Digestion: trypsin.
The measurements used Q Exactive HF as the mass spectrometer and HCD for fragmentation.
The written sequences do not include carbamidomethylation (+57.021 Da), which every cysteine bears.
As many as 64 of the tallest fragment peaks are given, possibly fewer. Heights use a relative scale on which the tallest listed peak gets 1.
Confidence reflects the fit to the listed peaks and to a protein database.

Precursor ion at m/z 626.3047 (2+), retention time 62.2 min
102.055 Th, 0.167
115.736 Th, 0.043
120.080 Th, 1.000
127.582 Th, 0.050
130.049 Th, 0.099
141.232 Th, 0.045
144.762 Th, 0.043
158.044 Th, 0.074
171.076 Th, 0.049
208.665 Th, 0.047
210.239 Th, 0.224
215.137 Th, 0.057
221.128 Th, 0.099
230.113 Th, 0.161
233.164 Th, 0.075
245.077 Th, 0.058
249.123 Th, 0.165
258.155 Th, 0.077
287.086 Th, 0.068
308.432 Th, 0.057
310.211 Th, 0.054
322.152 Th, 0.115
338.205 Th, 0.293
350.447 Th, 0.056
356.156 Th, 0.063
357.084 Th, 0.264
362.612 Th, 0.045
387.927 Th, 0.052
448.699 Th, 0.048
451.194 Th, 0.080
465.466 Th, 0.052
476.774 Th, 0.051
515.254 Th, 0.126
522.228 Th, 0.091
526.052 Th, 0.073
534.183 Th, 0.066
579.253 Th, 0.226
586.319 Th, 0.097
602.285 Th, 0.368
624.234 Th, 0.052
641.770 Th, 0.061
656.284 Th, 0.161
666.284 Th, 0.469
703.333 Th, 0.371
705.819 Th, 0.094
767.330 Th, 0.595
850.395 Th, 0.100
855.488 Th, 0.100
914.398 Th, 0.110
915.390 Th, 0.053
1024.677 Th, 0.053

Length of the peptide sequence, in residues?
Peptide length = 11 residues.

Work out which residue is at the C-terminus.
Arginine, i.e. R.

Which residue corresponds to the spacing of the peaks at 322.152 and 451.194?
The interval measures 129.042 and matches glutamate (E), residue mass 129.043.

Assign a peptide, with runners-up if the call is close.
(pyro)-QLLFTSGAEM(ox)R - secure, 99%

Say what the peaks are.
immonium E	102.055
immonium F	120.080
int. FT-28	221.128
int. FT	249.123
y2-64	258.155
a3	310.211
y2	322.152
b3	338.205
y8-18^2+	448.699
y3	451.194
y5-64	515.254
y4	522.228
y5	579.253
b5	586.319
y6-64	602.285
y6	666.284
y7-64	703.333
y7	767.330
y8-64	850.395
y8	914.398

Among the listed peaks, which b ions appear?
b3 and b5.

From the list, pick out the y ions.
y2, y3, y4, y5, y6, y7 and y8.